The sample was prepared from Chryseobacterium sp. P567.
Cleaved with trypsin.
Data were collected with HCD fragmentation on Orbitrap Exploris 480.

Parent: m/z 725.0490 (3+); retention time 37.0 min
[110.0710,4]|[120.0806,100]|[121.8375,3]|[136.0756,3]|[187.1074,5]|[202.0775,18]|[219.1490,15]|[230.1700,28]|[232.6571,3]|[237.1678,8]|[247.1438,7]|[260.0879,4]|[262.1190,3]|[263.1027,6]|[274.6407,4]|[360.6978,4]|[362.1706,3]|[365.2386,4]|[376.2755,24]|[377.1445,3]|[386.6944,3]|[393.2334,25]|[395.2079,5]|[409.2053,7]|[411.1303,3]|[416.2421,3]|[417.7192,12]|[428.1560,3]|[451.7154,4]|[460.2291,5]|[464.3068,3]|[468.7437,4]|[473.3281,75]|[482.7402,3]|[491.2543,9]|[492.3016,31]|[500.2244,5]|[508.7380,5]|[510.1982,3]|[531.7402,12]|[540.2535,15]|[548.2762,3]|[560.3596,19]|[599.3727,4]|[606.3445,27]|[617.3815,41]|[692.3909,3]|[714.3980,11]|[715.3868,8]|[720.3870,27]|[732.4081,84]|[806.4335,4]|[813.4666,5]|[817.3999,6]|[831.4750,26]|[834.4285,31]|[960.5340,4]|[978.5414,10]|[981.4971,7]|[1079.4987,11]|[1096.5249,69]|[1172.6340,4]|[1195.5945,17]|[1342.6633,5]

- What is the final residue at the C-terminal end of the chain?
  K = lysine.

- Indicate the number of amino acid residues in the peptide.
  15 amino acid residues.

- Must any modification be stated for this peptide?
  Yes, it carries a TMT 6/10/11-plex tag on the N-terminus, deamidation on N11 and a TMT 6/10/11-plex tag on K15.

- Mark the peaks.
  [(376.28, "y_1"), (473.33, "y_2"), (237.17, "y_2++"), (560.36, "y_3"), (617.38, "y_4"), (732.41, "y_5"), (831.48, "y_6"), (416.24, "y_6++"), (978.54, "y_7"), (393.23, "b_1"), (492.30, "b_2"), (606.34, "b_3"), (720.39, "b_4"), (834.43, "b_5"), (981.50, "b_6"), (1096.52, "b_7"), (1195.59, "b_8"), (1342.66, "b_9"), (599.37, "y_4-H2O"), (714.40, "y_5-H2O"), (715.39, "y_5-NH3"), (813.47, "y_6-H2O"), (960.53, "y_7-H2O"), (817.40, "b_5-NH3"), (1079.50, "b_7-NH3"), (365.24, "a_1"), (464.31, "a_2"), (692.39, "a_4"), (806.43, "a_5"), (219.15, "int. VF-CO"), (247.14, "int. VF"), (260.09, "int. N[Deamidated]GS"), (262.12, "int. NF"), (263.10, "int. FD"), (362.17, "int. FDV"), (377.14, "int. NFD"), (120.08, "imm F"), (136.08, "imm Y"), (230.17, "tag ion")]

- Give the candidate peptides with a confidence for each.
  1. [TMT6plex]-YVNNNFDVFVN[Deamidated]GSPK[TMT6plex] [99%]

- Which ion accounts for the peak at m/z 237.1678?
  That's y_2++ at m/z 237.1678, in other words the last 2 residues (PK), charge 2+.